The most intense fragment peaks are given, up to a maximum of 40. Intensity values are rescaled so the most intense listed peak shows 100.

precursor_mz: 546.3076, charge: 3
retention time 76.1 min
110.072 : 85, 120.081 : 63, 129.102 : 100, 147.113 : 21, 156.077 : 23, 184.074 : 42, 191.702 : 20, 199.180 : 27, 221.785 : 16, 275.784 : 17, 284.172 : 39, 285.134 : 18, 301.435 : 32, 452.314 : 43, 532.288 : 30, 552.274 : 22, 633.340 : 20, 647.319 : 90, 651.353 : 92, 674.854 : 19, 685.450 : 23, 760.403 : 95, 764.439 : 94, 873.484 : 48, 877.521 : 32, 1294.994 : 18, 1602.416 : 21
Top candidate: KFFEVILIDTFHK
Certainty: high, 99%
Elemental formula: C81H121N17O19
Error: -0.9 ppm
Intensity explained: 72%
Bonds covered: 7 of 12
Peptide ends: one end was not made by the enzyme
Ion assignments: 129.102 -> y1-H2O | 760.403 -> y6 | 764.439 -> b6 | 651.353 -> b5 | 647.319 -> y5 | 110.072 -> immonium H | 120.081 -> immonium F | 873.484 -> y7 | 284.172 -> y2 | 877.521 -> b7 | 532.288 -> y4 | 147.113 -> y1 | 633.340 -> b5-H2O | 285.134 -> internal FH

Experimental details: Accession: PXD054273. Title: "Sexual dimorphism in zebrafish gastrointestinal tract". The biological material was derived from Danio rerio. Experimental condition: material: gastrointestinal tract. The digesting enzyme was trypsin. Mass spectrometer: Q Exactive HF. Fragmentation method: HCD.